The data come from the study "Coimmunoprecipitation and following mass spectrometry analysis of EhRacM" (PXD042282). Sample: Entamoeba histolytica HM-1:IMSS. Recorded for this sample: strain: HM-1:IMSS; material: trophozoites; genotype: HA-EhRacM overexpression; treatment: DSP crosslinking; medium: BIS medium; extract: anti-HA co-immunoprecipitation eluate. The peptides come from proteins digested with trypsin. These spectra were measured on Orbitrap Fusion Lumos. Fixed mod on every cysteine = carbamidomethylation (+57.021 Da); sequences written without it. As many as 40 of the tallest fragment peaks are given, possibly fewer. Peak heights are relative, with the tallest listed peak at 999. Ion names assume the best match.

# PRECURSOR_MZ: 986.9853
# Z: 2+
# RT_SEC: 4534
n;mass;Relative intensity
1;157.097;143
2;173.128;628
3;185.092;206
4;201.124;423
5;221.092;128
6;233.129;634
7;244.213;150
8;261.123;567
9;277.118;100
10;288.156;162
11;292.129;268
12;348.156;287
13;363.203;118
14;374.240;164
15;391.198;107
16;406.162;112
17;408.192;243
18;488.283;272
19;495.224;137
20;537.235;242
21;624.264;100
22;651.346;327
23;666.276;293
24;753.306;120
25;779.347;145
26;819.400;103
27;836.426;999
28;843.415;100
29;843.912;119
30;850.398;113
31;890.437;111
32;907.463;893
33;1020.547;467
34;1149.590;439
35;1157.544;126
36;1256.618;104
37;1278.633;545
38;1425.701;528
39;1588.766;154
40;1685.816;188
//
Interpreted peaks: y3 +NIK (374.240) | y4 +N (488.283) | y5 +Y (651.346) | y7 +GQ (836.426) | y8 +A (907.463) | y9 +L (1020.547) | y10 +E (1149.590) | y11 +E (1278.633) | y12 +F (1425.701) | y13 +Y (1588.766) | y14 +P (1685.816) | y14 2+ (843.415) | b2 +SI (201.124) | b3 +S (288.156) | y7-NH3 (819.400) | y8-NH3 (890.437) | a2 (173.128) | SP-CO internal (157.097) | SP internal (185.092) | PY-CO internal (233.129) | PY internal (261.123) | FE internal (277.118) | QY internal (292.129) | SPY internal (348.156) | FEE internal (406.162) | PYF internal (408.192) | SPYF internal (495.224) | PYFE internal (537.235) | PYFEE internal (666.276) | y14 2+ 13C (843.912)
Peptide call: SISPYFEELAGQYNNIK (confidence 99%)
Modified residues: none
Elemental formula: C90H133N21O29
Theoretical neutral mass: 1971.9578 Da
Precursor mass error: -0.9 ppm
Share of listed intensity explained: 89%
Bond coverage: 12 of 16
Species: Entamoeba histolytica